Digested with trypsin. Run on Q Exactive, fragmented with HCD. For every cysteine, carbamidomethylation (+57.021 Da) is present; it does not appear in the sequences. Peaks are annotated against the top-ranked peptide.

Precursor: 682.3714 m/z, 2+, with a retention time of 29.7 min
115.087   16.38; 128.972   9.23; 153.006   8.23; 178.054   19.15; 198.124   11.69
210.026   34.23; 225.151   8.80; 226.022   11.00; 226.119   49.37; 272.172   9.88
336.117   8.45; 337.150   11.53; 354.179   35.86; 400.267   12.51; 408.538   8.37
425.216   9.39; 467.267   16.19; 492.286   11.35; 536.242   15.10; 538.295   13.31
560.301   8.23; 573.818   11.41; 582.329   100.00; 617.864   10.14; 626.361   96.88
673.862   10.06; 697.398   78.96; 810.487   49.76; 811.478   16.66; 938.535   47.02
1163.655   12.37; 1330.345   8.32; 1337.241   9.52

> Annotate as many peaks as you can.
y(2)+ = 272.172, y(3)+ = 400.267, y(5)+ = 626.361, y(6)+ = 697.398, y(7)+ = 810.487, y(8)+ = 938.535, y(10)+ = 1163.655, y(10)++ = 582.329, y(10)-NH3++ = 573.818, b(5)-H2O+ = 536.242, prec-NH3++ = 673.862, internal PQ-CO = 198.124, internal PQ = 226.119, internal PQQ = 354.179, internal APQQ = 425.216, internal PQQLA = 538.295

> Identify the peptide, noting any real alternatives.
EAPQQLAPEKPR - 99%

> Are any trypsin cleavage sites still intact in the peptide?
Missed cleavages: none.

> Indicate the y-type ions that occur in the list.
y2, y3, y5, y6, y7, y8 and y10.

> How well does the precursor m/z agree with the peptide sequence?
The calculated m/z comes out at 682.3701, for an error of +2.0 ppm.